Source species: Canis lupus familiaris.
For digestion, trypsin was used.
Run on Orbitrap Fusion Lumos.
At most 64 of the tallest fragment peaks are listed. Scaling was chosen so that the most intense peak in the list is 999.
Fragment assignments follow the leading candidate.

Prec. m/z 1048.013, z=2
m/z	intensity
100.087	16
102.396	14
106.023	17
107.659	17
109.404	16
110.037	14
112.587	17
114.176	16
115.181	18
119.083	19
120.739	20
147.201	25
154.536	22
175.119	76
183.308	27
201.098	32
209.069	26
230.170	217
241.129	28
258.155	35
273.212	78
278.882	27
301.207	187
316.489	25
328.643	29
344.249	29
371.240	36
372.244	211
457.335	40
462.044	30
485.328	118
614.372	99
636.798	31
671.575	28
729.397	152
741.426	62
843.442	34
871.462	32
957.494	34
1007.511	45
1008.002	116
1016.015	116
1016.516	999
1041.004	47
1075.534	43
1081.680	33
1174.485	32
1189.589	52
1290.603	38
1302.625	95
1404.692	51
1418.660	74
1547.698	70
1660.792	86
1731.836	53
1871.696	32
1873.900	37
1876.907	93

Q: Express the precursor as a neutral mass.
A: Subtract 1.00728 from the m/z and multiply the result by 2: 2094.011 Da.

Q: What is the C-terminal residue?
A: Arginine, R.

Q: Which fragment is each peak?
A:
y1: 175.119
b1: 301.207
b2: 372.244
b3: 485.328
b4: 614.372
b5: 729.397
b6: 843.442
b11: 1290.603
b14: 1660.792
y2-CH4SO: 258.155
y3-CH4SO: 371.240
y6-CH4SO: 741.426
y8-CH4SO: 957.494
y12-CH4SO: 1302.625
a1: 273.212
a2: 344.249
a3: 457.335
parent-CH4SO 2+: 1016.015
tag ion: 230.170

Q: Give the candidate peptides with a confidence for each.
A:
* (+229.16)-AALEDNSGSSELQEIM(+15.99)R	99%

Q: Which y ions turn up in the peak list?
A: y1.

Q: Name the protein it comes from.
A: Epidermal growth factor receptor kinase substrate 8 (A0A8C0RTH5), residues 934 to 950 (shared; other genes: 5).